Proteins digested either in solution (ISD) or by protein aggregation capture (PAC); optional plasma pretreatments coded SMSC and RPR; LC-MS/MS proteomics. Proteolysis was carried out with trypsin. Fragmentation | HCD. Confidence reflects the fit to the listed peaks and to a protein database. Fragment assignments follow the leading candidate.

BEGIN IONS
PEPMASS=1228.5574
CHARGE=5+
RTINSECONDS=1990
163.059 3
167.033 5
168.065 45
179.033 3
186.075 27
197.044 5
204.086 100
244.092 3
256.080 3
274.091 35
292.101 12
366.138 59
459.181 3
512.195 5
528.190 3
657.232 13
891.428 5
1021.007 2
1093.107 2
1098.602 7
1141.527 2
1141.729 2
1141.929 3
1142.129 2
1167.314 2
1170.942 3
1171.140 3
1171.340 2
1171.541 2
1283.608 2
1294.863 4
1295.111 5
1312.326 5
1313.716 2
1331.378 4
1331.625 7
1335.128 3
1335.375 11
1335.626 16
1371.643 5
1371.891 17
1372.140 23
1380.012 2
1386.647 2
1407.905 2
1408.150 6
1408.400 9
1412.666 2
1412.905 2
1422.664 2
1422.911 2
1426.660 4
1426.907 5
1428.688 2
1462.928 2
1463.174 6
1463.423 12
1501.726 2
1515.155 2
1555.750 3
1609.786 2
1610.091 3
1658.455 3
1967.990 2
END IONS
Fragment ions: nothing assigned
ID: none found
Measured neutral mass: 6137.751 Da